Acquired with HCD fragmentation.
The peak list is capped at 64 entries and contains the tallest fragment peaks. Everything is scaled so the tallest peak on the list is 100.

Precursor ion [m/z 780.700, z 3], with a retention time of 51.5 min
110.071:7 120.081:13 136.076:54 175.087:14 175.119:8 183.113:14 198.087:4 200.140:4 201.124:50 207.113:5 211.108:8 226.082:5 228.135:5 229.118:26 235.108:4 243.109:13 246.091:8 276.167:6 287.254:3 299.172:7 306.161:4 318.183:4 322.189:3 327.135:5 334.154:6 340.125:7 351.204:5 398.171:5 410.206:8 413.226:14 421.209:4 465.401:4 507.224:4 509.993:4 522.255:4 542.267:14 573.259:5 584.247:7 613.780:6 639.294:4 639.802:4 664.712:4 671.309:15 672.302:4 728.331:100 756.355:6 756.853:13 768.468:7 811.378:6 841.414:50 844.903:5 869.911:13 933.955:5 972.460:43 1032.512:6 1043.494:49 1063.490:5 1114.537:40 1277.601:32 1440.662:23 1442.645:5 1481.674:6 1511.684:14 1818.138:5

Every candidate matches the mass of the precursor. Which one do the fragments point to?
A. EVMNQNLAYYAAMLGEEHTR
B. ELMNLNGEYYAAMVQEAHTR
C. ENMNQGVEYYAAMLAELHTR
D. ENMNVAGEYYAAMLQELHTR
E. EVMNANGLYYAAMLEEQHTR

A = EVMNQNLAYYAAMLGEEHTR. Matches (b and y ions) = 22 for A, 4 for B, 4 for C, 5 for D and 12 for E.

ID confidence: 0.99
Matched peaks: 110.071 immonium H; 136.076 immonium Y; 175.119 y_1; 200.140 NL-CO internal; 201.124 a_2; 207.113 y_3++; 211.108 b_2-H2O; 228.135 NL internal; 229.118 b_2; 235.108 AY internal; 243.109 NQ internal; 246.091 MN internal; 276.167 y_2; 299.172 NLA internal; 327.135 YY internal; 398.171 AYY internal; 413.226 y_3; 421.209 y_7++; 522.255 y_9++; 542.267 y_4; 584.247 b_5-H2O; 639.294 y_11++; 639.802 y_11++ iso1; 671.309 y_5; 728.331 y_6; 756.355 y_13++; 811.378 b_7-H2O; 841.414 y_7; 869.911 y_15++; 933.955 y_16++; 972.460 y_8; 1043.494 y_9; 1063.490 b_9; 1114.537 y_10; 1277.601 y_11; 1440.662 y_12; 1481.674 b_13-H2O; 1511.684 y_13